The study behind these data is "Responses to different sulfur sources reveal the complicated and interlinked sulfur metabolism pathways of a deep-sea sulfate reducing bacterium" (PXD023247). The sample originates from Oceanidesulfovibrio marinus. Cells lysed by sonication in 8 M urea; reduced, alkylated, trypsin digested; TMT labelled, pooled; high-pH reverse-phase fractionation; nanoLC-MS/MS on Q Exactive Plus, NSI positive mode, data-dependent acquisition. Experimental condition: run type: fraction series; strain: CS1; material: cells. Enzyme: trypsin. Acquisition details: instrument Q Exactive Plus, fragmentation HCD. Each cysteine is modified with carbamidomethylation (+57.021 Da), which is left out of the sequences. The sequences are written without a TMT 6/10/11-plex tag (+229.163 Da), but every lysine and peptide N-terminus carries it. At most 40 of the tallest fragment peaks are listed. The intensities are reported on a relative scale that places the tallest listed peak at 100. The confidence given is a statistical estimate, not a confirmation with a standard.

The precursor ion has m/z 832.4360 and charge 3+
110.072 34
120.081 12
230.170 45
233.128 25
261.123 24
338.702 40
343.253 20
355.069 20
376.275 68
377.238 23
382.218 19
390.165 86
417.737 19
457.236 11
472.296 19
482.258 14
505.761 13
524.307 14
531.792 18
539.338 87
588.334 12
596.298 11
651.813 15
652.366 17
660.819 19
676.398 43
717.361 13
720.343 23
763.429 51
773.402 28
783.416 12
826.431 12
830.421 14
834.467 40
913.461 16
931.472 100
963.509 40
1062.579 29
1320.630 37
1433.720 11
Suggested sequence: IEWDGTPYEIVEASHYK
ID confidence: 0.99
Chemical formula: C110[13C]8H173N23[15N]2O34
Calculated monoisotopic mass: 2494.2786 Da
Share of listed intensity explained: 83%
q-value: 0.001
Protein's organism: Oceanidesulfovibrio marinus
What each peak is:
110.072 34 imm(H)
120.081 12 unassigned
230.170 45 intact tag
233.128 25 internal-PY-CO
261.123 24 internal-PY
338.702 40 y3 2+
343.253 20 b1
355.069 20 unassigned
376.275 68 y1
377.238 23 unassigned
382.218 19 y4 2+
390.165 86 internal-PYE
417.737 19 y5 2+
457.236 11 unassigned
472.296 19 b2
482.258 14 y6 2+
505.761 13 unassigned
524.307 14 unassigned
531.792 18 y7 2+
539.338 87 y2
588.334 12 y8 2+
596.298 11 unassigned
651.813 15 unassigned
652.366 17 unassigned
660.819 19 unassigned
676.398 43 y3
717.361 13 unassigned
720.343 23 unassigned
763.429 51 y4
773.402 28 b4
783.416 12 unassigned
826.431 12 p-H2O 3+
830.421 14 b5
834.467 40 y5
913.461 16 b6-H2O
931.472 100 b6
963.509 40 y6
1062.579 29 y7
1320.630 37 b9
1433.720 11 b10